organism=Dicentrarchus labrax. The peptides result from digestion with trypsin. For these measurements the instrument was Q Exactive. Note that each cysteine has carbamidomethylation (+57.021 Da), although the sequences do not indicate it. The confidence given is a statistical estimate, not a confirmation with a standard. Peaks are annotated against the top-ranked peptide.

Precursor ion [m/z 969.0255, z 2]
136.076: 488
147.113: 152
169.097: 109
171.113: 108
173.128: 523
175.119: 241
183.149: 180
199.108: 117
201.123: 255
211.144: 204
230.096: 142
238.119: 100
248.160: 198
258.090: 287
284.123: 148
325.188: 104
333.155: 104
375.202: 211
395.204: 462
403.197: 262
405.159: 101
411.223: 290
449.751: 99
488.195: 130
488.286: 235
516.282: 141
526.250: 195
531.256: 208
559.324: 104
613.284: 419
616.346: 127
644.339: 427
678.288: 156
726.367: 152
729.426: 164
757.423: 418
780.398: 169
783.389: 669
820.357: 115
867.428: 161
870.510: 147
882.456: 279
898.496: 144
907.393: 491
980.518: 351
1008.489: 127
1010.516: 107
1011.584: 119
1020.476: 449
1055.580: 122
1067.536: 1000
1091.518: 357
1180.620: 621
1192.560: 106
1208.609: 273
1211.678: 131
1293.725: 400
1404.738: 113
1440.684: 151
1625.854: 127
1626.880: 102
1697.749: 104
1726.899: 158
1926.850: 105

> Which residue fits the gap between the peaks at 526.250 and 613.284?
Difference 87.034, in line with serine (S) (residue mass 87.032).

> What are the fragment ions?
Imm-Y (136.08); y1 (147.11); int. IG (171.11); int. LS-28 (173.13); a2 (183.15); int. PT (199.11); int. LS (201.12); b2 (211.14); y2 (248.16); int. GFQ (333.16); int. PTGF (403.20); y3 (411.22); a5 (488.29); b5 (516.28); y4 (526.25); int. PTGFQ (531.26); y5 (613.28); a6 (616.35); b6 (644.34); y6 (726.37); a7 (729.43); b7 (757.42); y7 (783.39); b8 (870.51); y8 (882.46); y9 (1010.52); b10 (1055.58); y10 (1067.54); y11 (1180.62); b12 (1211.68); y13-17 (1404.74); y15 (1625.85); y16 (1726.90)

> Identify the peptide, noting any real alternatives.
#1 LPTGFQLIGQVGLSDYTK | 99%

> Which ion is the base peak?
mz=1067.536; ion=y10; description=the last 10 residues (GQVGLSDYTK), charge 1+

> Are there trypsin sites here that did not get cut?
No.